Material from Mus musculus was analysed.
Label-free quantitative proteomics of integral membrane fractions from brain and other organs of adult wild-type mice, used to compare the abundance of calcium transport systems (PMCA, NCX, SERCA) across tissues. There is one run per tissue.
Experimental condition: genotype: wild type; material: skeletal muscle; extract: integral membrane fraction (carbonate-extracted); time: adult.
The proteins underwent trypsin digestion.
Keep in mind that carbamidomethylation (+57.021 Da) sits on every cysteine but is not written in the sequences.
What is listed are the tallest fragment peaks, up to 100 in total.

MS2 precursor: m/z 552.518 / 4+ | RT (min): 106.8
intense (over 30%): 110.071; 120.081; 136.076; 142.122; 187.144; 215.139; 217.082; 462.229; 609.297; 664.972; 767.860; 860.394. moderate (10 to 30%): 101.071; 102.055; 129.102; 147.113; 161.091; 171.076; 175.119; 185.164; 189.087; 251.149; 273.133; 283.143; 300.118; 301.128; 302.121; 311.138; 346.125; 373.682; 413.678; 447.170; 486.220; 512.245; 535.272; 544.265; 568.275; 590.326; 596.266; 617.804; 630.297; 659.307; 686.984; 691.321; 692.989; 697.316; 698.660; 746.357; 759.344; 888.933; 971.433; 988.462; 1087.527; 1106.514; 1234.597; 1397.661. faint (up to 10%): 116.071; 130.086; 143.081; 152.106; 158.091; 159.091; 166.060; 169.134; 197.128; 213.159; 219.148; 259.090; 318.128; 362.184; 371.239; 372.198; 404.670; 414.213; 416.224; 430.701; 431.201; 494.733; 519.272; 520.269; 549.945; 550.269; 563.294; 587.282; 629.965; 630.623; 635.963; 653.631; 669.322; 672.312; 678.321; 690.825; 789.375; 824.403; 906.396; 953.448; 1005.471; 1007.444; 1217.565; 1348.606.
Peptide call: ITSEELHYFVQNHFTS[+27.9949]AR (55%) / ITSEELHYFVQNHFT[+27.9949]SAR (30%)
The fragments leave the site open.
Protein match: Cytochrome b-c1 complex subunit 2, mitochondrial (Uqcrc2, Q9DB77)
Measured neutral mass: 2206.043 Da
Peaks accounted for under the best match: 101.07 is Imm-Q | 102.06 is Imm-E | 110.07 is Imm-H | 120.08 is Imm-F | 136.08 is Imm-Y | 158.09 is y1-NH3 | 161.09 is internal-TS-CO | 171.08 is internal-TS-H2O | 175.12 is y1 | 187.14 is a2 | 189.09 is internal-TS | 197.13 is b2-H2O | 215.14 is b2 | 217.08 is internal-SE | 251.15 is internal-LH | 259.09 is internal-EE | 273.13 is internal-HY-CO | 283.14 is internal-YF-CO | 300.12 is internal-TSE-H2O | 301.13 is internal-HY | 311.14 is internal-YF | 318.13 is internal-TSE | 346.13 is internal-SEE | 373.68 is y6 2+ | 414.21 is internal-LHY | 430.70 is y7 2+ | 447.17 is internal-TSEE | 462.23 is y4 | 486.22 is y8-NH3 2+ | 494.73 is y8 2+ | 512.25 is y12 3+ | 544.27 is y9 2+ | 549.95 is y13 3+ | 609.30 is y5 | 617.80 is y10 2+ | 635.96 is y15 3+ | 664.97 is y16 3+ | 678.32 is b17 3+ | 690.83 is y11-NH3 2+ | 691.32 is y11-NH3 2+ isotope | 698.66 is y17 3+ | 746.36 is y6 | 759.34 is y12-NH3 2+ | 767.86 is y12 2+ | 824.40 is y13 2+ | 860.39 is y7 | 888.93 is y14 2+ | 953.45 is y15 2+ | 971.43 is y8-NH3 | 988.46 is y8 | 1087.53 is y9 | 1217.57 is y10-NH3 | 1234.60 is y10 | 1397.66 is y11